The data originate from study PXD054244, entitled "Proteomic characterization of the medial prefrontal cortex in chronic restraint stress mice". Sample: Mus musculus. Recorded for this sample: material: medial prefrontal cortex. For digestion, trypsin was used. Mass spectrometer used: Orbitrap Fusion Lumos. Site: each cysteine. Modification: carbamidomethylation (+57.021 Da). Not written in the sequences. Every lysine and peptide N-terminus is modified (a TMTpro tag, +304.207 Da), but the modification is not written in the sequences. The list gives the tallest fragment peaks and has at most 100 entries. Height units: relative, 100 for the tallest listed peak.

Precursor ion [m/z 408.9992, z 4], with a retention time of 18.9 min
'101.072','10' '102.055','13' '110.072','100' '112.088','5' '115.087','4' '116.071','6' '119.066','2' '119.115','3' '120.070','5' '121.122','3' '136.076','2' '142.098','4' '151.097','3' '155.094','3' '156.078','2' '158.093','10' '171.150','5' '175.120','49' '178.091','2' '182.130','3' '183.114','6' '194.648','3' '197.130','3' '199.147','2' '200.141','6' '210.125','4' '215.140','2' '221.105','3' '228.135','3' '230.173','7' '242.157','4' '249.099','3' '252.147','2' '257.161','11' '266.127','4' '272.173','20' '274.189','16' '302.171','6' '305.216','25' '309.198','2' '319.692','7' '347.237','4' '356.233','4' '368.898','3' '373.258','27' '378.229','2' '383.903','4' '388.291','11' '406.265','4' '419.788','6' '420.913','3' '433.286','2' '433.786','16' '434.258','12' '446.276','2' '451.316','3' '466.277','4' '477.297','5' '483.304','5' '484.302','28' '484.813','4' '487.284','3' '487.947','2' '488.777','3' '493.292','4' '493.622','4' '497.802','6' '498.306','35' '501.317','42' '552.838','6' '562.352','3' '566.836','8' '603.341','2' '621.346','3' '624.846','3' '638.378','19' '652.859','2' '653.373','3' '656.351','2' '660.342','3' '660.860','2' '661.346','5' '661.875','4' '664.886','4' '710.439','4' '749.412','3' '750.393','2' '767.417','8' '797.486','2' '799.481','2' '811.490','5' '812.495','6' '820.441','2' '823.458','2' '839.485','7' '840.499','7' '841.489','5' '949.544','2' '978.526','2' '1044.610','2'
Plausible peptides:
1. EKEHQVVR | 99%
PTMs: only the fixed ones; Molecular formula: C59[13C]14H123N17[15N]4O20; Calculated mass: 1631.9604 Da; Error: +4.4 ppm; Bonds covered: 7 of 7; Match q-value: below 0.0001; Protein match: Pinin (Pnn, O35691); Protein's organism: Mus musculus; Precursor neutral mass: 1631.968 Da; Order not shown by the fragments: none
Peaks accounted for: 175.120: y1; 274.189: y2; 373.258: y3; 501.317: y4; 638.378: y5; 319.692: y5^2+; 767.417: y6; 434.258: b1; 433.786: b2^2+; 498.306: b3^2+; 566.836: b4^2+; 378.229: b4^3+; 420.913: b5^3+; 158.093: y1-NH3; 257.161: y2-NH3; 356.233: y3-NH3; 483.304: y4-H2O; 621.346: y5-NH3; 749.412: y6-H2O; 750.393: y6-NH3; 406.265: a1; 171.150: VV-CO internal; 199.147: VV internal; 200.141: QV-CO internal; 228.135: QV internal; 266.127: HQ internal; 562.352: KE internal; 101.072: immonium Q; 102.055: immonium E; 110.072: immonium H; 112.088: immonium R-NH3; 305.216: tag ion